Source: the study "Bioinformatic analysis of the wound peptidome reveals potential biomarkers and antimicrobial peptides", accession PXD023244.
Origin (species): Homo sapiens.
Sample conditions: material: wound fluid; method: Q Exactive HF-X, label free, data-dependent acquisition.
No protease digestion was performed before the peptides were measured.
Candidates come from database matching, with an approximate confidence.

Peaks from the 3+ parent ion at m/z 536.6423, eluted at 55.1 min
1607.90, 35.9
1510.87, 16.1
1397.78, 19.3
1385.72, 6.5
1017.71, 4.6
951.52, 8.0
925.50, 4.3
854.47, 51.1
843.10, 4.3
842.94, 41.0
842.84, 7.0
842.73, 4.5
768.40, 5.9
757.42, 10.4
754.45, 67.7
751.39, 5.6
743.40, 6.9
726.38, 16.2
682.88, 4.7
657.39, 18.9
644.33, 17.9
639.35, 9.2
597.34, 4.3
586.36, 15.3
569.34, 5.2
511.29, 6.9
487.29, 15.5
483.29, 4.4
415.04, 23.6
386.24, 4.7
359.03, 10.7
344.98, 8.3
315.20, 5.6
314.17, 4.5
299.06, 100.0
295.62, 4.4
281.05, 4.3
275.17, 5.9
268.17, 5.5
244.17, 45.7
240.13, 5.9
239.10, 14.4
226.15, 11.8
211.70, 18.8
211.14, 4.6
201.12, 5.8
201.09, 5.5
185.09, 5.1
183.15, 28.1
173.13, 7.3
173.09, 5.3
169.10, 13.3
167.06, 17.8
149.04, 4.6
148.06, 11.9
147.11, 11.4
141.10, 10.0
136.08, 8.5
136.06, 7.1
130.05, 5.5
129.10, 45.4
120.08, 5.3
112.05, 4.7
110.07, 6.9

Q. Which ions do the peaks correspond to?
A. [(147.11, "y1 +K"), (244.17, "y2 +P"), (315.20, "y3 +A"), (386.24, "y4 +A"), (487.29, "y5 +T"), (586.36, "y6 +V"), (657.39, "y7 +A"), (754.45, "y8 +P"), (1397.78, "y13"), (1510.87, "y14 +I"), (211.14, "b2 +PI"), (597.34, "b5 +TRE"), (726.38, "b6 +E"), (854.47, "b7 +K"), (951.52, "b8 +P"), (682.88, "b13 2+"), (129.10, "y1-H2O"), (226.15, "y2-H2O"), (183.15, "a2"), (569.34, "a5"), (240.13, "int AAP"), (268.17, "int PAV"), (511.29, "int PAVTAA")]

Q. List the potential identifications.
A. PITREEKPAVTAAPK
Est. probability: 99%